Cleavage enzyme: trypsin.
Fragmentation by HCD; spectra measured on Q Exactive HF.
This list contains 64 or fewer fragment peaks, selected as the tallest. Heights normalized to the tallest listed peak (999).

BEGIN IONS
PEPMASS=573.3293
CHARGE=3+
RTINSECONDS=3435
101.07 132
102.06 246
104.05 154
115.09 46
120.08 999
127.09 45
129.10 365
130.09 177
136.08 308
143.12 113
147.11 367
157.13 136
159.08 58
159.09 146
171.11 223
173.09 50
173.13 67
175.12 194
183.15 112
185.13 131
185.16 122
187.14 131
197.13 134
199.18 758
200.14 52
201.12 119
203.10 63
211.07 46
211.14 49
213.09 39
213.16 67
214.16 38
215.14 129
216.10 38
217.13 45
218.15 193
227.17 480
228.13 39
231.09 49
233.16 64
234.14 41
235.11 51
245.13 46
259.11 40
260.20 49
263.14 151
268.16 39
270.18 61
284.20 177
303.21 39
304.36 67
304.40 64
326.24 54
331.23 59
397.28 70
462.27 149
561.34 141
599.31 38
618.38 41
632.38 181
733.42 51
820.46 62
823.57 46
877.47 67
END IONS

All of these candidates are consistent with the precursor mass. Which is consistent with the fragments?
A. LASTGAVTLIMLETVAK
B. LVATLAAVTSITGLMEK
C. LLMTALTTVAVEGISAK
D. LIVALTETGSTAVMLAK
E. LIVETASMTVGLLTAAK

The answer is D.

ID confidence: near certain, 99%
Peak labels: Imm-E = 102.06, Imm-M = 104.05, y_1-18 = 129.10, y_1-17 = 130.09, y_1 = 147.11, a_2 = 199.18, y_2-18 = 200.14, y_2-17 = 201.12, y_2 = 218.15, b_2 = 227.17, int(IVA) = 284.20, b_3 = 326.24, y_3 = 331.23, b_4 = 397.28, y_4 = 462.27, y_5 = 561.34, y_6 = 632.38, y_7 = 733.42, y_8 = 820.46, y_9 = 877.47